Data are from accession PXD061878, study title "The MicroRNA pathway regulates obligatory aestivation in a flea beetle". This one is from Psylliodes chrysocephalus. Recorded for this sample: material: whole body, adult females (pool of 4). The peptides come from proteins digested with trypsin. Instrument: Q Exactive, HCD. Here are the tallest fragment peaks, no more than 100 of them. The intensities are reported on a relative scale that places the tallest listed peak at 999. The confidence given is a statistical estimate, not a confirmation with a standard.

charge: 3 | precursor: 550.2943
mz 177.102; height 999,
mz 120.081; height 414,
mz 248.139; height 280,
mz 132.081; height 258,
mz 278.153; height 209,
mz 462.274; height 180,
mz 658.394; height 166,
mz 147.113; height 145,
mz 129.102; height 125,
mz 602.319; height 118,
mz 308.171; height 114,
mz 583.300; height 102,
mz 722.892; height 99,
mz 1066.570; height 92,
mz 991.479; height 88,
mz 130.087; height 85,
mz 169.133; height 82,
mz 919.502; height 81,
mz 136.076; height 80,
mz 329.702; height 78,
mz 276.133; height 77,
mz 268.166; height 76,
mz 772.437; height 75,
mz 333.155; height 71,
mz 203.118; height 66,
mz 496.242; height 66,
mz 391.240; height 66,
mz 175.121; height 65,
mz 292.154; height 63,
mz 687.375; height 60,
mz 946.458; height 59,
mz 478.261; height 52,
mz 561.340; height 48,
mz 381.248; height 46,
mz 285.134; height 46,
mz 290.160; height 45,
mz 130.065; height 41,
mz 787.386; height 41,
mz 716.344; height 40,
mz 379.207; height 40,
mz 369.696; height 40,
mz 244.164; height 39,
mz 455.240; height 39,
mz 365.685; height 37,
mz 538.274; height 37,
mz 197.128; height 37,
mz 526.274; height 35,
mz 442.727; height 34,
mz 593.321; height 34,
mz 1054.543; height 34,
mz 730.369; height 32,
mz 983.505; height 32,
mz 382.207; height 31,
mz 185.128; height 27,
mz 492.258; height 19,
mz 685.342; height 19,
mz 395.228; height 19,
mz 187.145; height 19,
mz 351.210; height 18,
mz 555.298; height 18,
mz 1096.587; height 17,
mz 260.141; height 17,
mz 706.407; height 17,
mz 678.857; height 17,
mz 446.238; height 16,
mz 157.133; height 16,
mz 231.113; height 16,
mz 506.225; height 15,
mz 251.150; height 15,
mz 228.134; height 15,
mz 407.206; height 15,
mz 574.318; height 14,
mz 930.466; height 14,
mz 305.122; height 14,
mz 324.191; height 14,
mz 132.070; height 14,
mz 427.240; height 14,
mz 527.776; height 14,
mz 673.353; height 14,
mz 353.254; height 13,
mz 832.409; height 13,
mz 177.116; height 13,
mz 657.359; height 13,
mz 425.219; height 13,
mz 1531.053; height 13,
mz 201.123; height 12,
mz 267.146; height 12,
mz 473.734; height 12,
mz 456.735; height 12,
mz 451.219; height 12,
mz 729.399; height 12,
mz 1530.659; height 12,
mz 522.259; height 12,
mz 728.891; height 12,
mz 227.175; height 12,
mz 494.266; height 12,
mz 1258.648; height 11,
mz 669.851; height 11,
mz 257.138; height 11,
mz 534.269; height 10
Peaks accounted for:
m/z 147.113: y1 +K
m/z 278.153: y2 +M
m/z 391.240: y3 +I
m/z 462.274: y4 +A
m/z 561.340: y5 +V
m/z 658.394: y6 +P
m/z 329.702: y6^2
m/z 772.437: y7 +N
m/z 919.502: y8 +F
m/z 1066.570: y9 +F
m/z 602.319: y10^2 +H
m/z 687.375: y12^2 +GL
m/z 722.892: y13^2 +A
m/z 276.133: b2 +[Carbamidomethyl]-FA
m/z 333.155: b3 +G
m/z 446.238: b4 +L
m/z 583.300: b5 +H
m/z 292.154: b5^2
m/z 730.369: b6 +F
m/z 365.685: b6^2
m/z 991.479: b8 +FN
m/z 496.242: b8^2
m/z 1258.648: b11 +PVA
m/z 129.102: y1-H2O
m/z 130.087: y1-NH3
m/z 260.141: y2-H2O
m/z 678.857: y12-NH3^2
m/z 177.102: a1
m/z 248.139: a2
m/z 157.133: int. AI-CO
m/z 169.133: int. PV-CO
m/z 185.128: int. AI
m/z 197.128: int. PV
m/z 251.150: int. LH
m/z 257.138: int. HF-CO
m/z 268.166: int. PVA
m/z 285.134: int. HF
m/z 308.171: int. GLH
m/z 379.207: int. AGLH
m/z 381.248: int. PVAI
m/z 382.207: int. NPVA
m/z 455.240: int. GLHF
m/z 120.081: immonium F
What it could be:
1) [Carbamidomethyl]-FAGLHFFNPVAIMK [85%]
PTMs: carbamidomethylation on the N-terminus
Molecular formula: C80H117N19O17S
Monoisotopic mass: 1647.8596 Da
From protein: 3-hydroxyacyl-CoA dehydrogenase (PSYICH_LOCUS1880, A0A9P0CG67)
Protein positions: 160-173
Taxon: Psylliodes chrysocephalus
Neutral mass: 1647.861 Da